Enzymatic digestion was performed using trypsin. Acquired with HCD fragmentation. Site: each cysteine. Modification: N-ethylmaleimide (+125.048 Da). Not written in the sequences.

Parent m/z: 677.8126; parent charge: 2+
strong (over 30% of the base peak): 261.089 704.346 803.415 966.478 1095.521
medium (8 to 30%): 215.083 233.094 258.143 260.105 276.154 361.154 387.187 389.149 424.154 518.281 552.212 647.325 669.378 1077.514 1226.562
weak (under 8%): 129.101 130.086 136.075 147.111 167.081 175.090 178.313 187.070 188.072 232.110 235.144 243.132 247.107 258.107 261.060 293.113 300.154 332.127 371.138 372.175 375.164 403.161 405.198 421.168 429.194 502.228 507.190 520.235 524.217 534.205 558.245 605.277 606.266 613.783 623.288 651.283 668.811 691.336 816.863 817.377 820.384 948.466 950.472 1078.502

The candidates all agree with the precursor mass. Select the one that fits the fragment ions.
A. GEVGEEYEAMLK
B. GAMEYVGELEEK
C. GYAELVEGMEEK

B: GAMEYVGELEEK. Matched b and y ions per candidate: 2 for A, 15 for B and 4 for C.

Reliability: almost certain
Annotated peaks: 147.111 is y1, 276.154 is y2, 405.198 is y3, 518.281 is y4, 647.325 is y5, 704.346 is y6, 803.415 is y7, 966.478 is y8, 1095.521 is y9, 1226.562 is y10, 613.783 is y10^2, 260.105 is b3, 389.149 is b4, 552.212 is b5, 651.283 is b6, 129.101 is y1-18, 130.086 is y1-17, 258.143 is y2-18, 387.187 is y3-18, 948.466 is y8-18, 1077.514 is y9-18, 1078.502 is y9-17, 605.277 is y10-17^2, 371.138 is b4-18, 534.205 is b5-18, 232.110 is a3, 361.154 is a4, 524.217 is a5, 623.288 is a6, 668.811 is precursor-18^2, 187.070 is GE internal, 233.094 is ME-28 internal, 243.132 is EL internal, 261.089 is ME internal, 293.113 is EY internal, 300.154 is GEL internal, 332.127 is AME internal, 372.175 is ELE internal, 424.154 is MEY internal, 136.075 is Imm-Y